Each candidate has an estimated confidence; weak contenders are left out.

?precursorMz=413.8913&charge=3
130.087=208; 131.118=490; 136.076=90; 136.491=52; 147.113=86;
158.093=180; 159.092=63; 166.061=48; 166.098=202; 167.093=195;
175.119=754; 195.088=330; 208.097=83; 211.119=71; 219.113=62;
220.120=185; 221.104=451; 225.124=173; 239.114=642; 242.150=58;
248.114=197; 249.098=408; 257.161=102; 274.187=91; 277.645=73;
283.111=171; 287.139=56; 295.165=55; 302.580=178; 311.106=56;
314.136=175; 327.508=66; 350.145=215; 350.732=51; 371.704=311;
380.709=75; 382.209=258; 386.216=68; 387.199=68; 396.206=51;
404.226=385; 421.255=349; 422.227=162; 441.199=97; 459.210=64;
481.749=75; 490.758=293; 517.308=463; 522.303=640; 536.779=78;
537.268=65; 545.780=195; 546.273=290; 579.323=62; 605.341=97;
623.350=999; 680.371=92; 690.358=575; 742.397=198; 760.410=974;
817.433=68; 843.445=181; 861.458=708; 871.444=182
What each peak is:
* 158.093 = y1-NH3
* 175.119 = y1
* 211.119 = internal HT-CO
* 221.104 = internal HT-H2O
* 225.124 = b2-NH3
* 239.114 = internal HT
* 242.150 = b2
* 257.161 = y2-NH3
* 274.187 = y2
* 371.704 = y6-H2O^2+
* 380.709 = y6^2+
* 404.226 = y3-NH3
* 421.255 = y3
* 422.227 = y7-H2O^2+
* 490.758 = y8-H2O^2+
* 522.303 = y4
* 605.341 = y5-H2O
* 623.350 = y5
* 742.397 = y6-H2O
* 760.410 = y6
* 843.445 = y7-H2O
* 861.458 = y7
Proposed sequence: LQHTHTTFVR, 99%
Modifications: none
Elemental formula: C55H86N18O15
Share of listed intensity explained: 55%
Cleavages seen: 8 of 9
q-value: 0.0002
Protein match: Prenylcysteine oxidase (KK1_030922, A0A151RY30)
Residues: 341-350
Species: Cajanus cajan
Residues the ladder does not order: L1-Q2

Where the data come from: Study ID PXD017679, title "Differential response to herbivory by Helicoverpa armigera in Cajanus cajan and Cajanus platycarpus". Organism(s): Cajanus cajan. Experimental condition: material: leaf. Protein digestion was performed with trypsin. Which instrument? Q Exactive HF.